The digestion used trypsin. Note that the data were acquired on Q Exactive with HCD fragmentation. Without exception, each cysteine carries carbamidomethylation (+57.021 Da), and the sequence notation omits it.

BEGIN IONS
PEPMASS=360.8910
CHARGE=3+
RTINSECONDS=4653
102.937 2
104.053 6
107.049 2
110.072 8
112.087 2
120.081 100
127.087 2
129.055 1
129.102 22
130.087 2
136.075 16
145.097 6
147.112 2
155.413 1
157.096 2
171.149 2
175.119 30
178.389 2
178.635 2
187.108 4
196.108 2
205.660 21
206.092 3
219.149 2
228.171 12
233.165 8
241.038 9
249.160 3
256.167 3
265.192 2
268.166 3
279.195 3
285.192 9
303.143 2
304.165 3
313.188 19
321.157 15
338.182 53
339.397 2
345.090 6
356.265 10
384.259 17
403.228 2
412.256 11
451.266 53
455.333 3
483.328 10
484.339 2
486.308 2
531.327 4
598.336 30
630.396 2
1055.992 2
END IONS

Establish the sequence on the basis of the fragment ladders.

The precursor ion at m/z 360.8910 carries charge 3+, so its neutral mass is 1079.651 Da.

y ions in order from the C-terminus, measured from water plus a proton (19.018):
y1 175.119: +156.101 = R
y2 338.182: +163.063 = Y
y3 451.266: +113.084 = L/I
y4 598.336: +147.070 = F
The last y ion falls 482.32 short of MH+, which corresponds to a gap that this step does not resolve

b series read N-terminus first; origin at a proton (1.007):
b2 228.171: +227.164 = a gap that fits K + V (order open)
b3 285.192: +57.021 = G
b4 384.259: +99.067 = V
b5 483.328: +99.069 = V
b6 630.396: +147.068 = F
Difference between MH+ less water and the last b ion: 432.25 = a gap that this step does not resolve

Sequence with mass gaps: {227.164}GVVFLYR. Any L could be I.

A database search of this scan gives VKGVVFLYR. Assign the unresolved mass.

- VK: calculated 227.163, observed 227.164
Whole peptide: calculated 1079.649 Da, measured 1079.651.

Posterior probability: 99%
Explained peaks: y(1) +R (175.119), y(2) +Y (338.182), y(3) +L (451.266), y(4) +F (598.336), b(2) +VK (228.171), b(3) +G (285.192), b(4) +V (384.259), b(5) +V (483.328), b(6) +F (630.396), y(2)-NH3 (321.157), b(3)-NH3 (268.166), b(5)-H2O^2 (233.165), a(4) (356.265), a(5) (455.333), int GV-CO (129.102), int GV (157.096), int GVV (256.167), immonium R-NH3 (112.087), immonium F (120.081), immonium Y (136.075)